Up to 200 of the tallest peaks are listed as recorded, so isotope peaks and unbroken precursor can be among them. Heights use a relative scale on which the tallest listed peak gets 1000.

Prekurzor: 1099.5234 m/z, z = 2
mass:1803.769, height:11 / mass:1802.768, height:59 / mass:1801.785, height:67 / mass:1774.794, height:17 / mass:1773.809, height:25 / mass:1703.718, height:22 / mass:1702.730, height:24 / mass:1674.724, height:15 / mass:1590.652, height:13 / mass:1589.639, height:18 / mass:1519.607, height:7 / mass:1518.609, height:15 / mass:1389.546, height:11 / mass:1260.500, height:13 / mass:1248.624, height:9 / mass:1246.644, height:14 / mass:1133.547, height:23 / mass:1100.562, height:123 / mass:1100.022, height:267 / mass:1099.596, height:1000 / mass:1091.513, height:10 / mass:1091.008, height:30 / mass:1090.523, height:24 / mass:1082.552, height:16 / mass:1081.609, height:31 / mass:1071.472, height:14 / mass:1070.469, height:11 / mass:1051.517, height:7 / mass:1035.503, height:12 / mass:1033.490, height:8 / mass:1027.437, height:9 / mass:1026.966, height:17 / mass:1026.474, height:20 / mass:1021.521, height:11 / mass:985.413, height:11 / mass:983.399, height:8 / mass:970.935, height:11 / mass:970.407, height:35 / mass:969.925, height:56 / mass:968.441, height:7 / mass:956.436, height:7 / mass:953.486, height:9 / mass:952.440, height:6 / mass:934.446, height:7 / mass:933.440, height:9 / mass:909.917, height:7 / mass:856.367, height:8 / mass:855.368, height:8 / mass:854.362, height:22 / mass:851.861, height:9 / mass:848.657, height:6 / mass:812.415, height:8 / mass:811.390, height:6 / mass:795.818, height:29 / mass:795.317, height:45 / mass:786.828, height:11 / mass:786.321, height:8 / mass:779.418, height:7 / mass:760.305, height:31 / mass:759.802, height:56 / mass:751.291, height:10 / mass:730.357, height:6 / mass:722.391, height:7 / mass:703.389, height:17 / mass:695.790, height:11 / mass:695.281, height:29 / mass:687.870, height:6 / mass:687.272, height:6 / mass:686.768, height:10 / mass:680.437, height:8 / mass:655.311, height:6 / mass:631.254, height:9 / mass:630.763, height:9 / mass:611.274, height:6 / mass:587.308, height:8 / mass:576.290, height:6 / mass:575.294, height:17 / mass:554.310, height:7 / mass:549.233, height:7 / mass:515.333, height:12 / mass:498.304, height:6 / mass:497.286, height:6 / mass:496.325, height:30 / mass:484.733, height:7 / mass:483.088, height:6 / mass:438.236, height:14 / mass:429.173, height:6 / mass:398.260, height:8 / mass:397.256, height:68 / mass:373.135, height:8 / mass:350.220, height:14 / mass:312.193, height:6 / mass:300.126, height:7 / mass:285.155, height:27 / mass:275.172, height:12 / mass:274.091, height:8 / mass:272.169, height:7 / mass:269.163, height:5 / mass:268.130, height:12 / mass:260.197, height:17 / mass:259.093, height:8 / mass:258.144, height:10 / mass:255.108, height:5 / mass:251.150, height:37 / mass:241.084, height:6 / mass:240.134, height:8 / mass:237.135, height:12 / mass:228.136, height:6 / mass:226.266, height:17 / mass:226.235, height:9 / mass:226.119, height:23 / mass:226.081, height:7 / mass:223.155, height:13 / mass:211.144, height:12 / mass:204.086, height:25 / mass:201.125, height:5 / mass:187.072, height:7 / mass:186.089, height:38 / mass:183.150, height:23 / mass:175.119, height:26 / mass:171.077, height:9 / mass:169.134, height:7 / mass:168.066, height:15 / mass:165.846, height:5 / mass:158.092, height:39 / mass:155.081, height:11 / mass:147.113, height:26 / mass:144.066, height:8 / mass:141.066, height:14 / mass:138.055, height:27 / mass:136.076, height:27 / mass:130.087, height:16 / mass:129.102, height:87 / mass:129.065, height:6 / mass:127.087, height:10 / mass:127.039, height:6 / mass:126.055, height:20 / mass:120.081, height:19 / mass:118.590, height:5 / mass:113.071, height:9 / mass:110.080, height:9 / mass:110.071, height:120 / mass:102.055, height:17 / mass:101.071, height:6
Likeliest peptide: C(cam)FFRQDENYEEAIVHLK [99%]
Formula: C98H144N26O30S
Theoretical neutral mass: 2197.0262 Da
Error: +2.7 ppm
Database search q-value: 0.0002
Observed mass: 2197.032 Da
Order not fixed by the main ion series: C1-R4
Annotated peaks: immonium Q (101.071); immonium E (102.055); immonium H (110.071); immonium F (120.081); y1-H2O (129.102); y1-NH3 (130.087); immonium Y (136.076); y1 (147.113); int(HL-CO) (223.155); int(VH) (237.135); int(EE-H2O) (241.084); int(HL) (251.150); int(EE) (259.093); y2 (260.197); int(IVH) (350.220); int(QDE) (373.135); y3 (397.256); y3 isotope (398.260); y4 (496.325); b8 2+ (549.233); b4 (611.274); b9 2+ (630.763); y6 (680.437); b10-NH3 2+ (686.768); b10-NH3 2+ isotope (687.272); b10 2+ (695.281); y12 2+ (730.357); b11-NH3 2+ (751.291); b11 2+ (759.802); b11 2+ isotope (760.305); b12-H2O 2+ (786.321); b12-H2O 2+ isotope (786.828); b12 2+ (795.317); b12 2+ isotope (795.818); b13 2+ (851.861); b6 (854.362); b6 isotope (855.368); b6 2nd isotope (856.367); b15 2+ (969.925); b7 (983.399); b16 2+ (1026.474); precursor-H2O 2+ (1090.523); precursor-NH3 2+ (1091.008); precursor-NH3 2+ isotope (1091.513); b9 (1260.500); b10 (1389.546); b11 (1518.609); b11 isotope (1519.607); b12 (1589.639); b12 isotope (1590.652); a13 (1674.724); b13 (1702.730); b14 (1801.785)

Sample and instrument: Proteins were proteolysed with trypsin. The peptides were measured on Orbitrap Exploris 480.